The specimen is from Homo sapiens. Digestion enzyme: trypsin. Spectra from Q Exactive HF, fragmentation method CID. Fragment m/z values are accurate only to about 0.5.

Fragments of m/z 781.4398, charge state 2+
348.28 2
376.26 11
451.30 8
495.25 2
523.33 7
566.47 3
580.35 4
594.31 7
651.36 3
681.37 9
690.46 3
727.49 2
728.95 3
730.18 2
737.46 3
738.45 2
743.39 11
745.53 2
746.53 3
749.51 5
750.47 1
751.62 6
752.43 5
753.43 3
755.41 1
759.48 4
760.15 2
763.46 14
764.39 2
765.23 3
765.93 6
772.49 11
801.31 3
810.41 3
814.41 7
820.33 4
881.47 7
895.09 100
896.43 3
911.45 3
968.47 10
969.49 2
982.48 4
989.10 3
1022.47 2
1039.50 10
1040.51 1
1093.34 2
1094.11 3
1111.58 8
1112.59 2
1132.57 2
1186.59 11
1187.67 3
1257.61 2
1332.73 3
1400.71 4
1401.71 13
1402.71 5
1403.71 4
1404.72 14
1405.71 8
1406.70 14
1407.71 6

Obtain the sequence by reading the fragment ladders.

Converting the precursor at m/z 781.4398 (2+) to neutral mass gives 1560.865 Da.

y series | from C-terminus | start H2O + H+ (19.018):
y1 451.30: +432.28 = K(+304.21)
y2 580.35: +129.05 = E
y3 681.37: +101.02 = T
y4 810.41: +129.04 = E
y5 911.45: +101.04 = T
y6 968.47: +57.02 = G
y7 1039.50: +71.03 = A
y8 1186.59: +147.09 = F
Intact peptide (MH+) less the final y ion: 375.28 = A with the terminal +304.21

b series | from N-terminus | start H+ (1.007):
b1 376.26: +375.25 = A with the terminal +304.21
b2 523.33: +147.07 = F
b3 594.31: +70.98 = A
b4 651.36: +57.05 = G
b5 752.43: +101.07 = T
b6 881.47: +129.04 = E
b7 982.48: +101.01 = T
b8 1111.58: +129.10 = E
Mass difference, last b ion to MH+ minus H2O: 432.28 = K(+304.21)

[TMTpro]-AFAGTETEK[TMTpro] matches; calculated mass 1560.864 Da.

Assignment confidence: secure
Annotation: 348.28 [a1+]; 376.26 [b1+]; 451.30 [y1+]; 523.33 [b2+]; 566.47 [a3+]; 580.35 [y2+]; 594.31 [b3+]; 651.36 [b4+]; 681.37 [y3+]; 752.43 [b5+]; 772.49 [precursor-H2O++]; 810.41 [y4+]; 881.47 [b6+]; 911.45 [y5+]; 968.47 [y6+]; 969.49 [y6+ M+1]; 982.48 [b7+]; 1022.47 [y7-NH3+]; 1039.50 [y7+]; 1040.51 [y7+ M+1]; 1111.58 [b8+]; 1112.59 [b8+ M+1]; 1186.59 [y8+]; 1187.67 [y8+ M+1]